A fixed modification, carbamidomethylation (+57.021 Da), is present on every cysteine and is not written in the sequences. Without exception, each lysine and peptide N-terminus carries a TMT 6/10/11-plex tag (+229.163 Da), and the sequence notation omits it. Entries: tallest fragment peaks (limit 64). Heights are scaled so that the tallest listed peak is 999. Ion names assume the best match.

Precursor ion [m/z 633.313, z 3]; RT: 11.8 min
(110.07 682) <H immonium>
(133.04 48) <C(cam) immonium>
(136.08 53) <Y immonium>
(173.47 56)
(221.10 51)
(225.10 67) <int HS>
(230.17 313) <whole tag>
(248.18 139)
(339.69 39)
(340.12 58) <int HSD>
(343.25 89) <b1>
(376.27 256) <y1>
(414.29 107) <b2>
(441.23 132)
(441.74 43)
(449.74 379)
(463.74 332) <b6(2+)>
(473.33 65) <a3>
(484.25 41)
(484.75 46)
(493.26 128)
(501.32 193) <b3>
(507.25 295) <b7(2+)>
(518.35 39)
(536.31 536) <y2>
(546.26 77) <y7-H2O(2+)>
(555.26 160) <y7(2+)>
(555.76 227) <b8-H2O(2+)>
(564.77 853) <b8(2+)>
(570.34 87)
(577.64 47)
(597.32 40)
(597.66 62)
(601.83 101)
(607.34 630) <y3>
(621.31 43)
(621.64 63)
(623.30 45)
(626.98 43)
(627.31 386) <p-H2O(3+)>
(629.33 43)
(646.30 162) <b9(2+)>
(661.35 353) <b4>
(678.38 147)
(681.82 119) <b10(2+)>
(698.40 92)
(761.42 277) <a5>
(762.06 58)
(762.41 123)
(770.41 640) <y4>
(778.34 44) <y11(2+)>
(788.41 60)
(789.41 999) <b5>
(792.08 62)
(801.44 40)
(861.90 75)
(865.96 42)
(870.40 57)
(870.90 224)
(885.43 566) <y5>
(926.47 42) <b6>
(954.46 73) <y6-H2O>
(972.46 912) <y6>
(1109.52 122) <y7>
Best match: LASCQHSDYACK
Est. probability: 99%
PTMs: only the fixed ones
Intensity explained: 79%
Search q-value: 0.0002
Species: Chaetomium thermophilum
Precursor neutral mass: 1896.917 Da

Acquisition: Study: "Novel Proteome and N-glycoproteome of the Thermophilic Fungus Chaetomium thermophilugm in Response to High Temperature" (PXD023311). Derived from Thermochaetoides thermophila. The sample: strain: CGMCC 3.17990; material: mycelium; medium: CCM medium; time: 3 days growth; temperature: 30, 50 and 55 °C mixed in one TMT set; fraction: 3. The sample was digested using trypsin. The fragmentation method was HCD, and the measurements were made on Q Exactive Plus.